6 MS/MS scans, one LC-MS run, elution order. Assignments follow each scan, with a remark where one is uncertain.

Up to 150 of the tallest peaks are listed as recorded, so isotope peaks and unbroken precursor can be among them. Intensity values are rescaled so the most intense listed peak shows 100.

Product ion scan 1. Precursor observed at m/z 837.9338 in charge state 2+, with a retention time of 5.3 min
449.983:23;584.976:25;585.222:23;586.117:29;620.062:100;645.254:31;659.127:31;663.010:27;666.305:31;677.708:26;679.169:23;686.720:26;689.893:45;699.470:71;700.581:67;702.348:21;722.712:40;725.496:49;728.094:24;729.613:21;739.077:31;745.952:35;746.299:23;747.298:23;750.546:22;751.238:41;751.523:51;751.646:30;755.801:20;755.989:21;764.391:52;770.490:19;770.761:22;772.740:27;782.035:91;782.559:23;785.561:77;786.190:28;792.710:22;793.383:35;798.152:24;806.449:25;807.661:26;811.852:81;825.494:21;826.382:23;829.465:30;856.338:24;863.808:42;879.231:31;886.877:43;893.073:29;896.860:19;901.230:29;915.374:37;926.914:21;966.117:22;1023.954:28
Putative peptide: none found

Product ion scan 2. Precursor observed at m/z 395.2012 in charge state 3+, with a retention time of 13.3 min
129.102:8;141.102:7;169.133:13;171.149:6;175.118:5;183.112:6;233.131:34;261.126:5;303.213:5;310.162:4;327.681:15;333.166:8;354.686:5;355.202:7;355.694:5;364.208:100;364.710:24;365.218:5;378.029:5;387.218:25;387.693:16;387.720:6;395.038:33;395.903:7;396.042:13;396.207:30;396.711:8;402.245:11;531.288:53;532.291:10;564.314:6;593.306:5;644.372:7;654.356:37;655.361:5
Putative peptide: no confident match

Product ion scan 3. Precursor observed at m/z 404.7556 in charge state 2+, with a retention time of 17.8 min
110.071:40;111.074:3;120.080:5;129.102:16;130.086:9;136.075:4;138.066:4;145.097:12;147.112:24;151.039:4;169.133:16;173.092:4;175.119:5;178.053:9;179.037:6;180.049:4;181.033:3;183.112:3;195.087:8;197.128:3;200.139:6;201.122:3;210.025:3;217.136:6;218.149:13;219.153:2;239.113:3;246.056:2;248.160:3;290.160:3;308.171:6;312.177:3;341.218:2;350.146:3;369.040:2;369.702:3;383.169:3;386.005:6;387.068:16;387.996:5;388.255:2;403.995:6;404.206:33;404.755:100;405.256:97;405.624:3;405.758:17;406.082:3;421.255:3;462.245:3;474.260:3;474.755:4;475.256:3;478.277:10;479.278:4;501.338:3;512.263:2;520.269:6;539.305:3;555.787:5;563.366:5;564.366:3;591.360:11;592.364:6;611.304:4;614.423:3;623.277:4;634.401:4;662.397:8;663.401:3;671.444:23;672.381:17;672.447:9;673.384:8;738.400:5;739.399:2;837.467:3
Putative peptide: HGLLIGAK (prob. 0.80); anything else (prob. 0.20)
Fragment matches:
y1	147.112
y2	218.149
y4	388.255
y5	501.338
y6	614.423
y7	671.444
b2	195.087
b3	308.171
b4	421.255
b6	591.360
b7	662.397
y1-18	129.102
y1-17	130.086
y2-18	200.139
y2-17	201.122
b3-18	290.160
a6	563.366
a7	634.401
parent^2+	404.755
immonium H	110.071
immonium H isotope	111.074
y2 isotope	219.153
parent^2+ isotope	405.256
parent^2+ 2nd isotope	405.758
a6 isotope	564.366
b6 isotope	592.364
b7 isotope	663.401
y7 isotope	672.447

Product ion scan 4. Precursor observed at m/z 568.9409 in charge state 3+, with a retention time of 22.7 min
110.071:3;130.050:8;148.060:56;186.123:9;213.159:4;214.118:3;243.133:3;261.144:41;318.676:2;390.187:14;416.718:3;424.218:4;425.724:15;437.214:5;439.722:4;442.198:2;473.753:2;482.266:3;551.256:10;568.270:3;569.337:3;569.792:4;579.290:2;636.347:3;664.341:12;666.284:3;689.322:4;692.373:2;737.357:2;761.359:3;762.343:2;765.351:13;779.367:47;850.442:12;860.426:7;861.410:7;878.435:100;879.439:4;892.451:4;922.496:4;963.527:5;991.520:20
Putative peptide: none found

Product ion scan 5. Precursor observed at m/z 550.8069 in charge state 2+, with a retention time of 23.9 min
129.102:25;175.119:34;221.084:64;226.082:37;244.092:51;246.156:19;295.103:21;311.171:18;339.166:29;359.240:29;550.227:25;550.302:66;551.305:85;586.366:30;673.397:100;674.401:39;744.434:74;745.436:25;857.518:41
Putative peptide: ENLASNLLAR (prob. 0.99)
Precursor error: +0.6 ppm
Order taken from the database: E1-N2, N6-L7
Fragment matches:
y1	175.119
y2	246.156
y3	359.240
y5	586.366
y6	673.397
y7	744.434
y8	857.518
b2	244.092
b2-18	226.082
b3-18	339.166
y6 isotope	674.401
y7 isotope	745.436

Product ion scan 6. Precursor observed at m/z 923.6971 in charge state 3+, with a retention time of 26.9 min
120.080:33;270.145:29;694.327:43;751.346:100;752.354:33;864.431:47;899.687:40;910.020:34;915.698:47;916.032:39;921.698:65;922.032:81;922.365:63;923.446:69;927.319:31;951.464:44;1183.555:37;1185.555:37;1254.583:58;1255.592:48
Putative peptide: no peptide assigned

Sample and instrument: Sample details: material: biological traces on historical clothing; extract: SDS-PAGE single band, trypsin digest. The protein sample was treated with trypsin for digestion. Source instrument: Orbitrap Astral.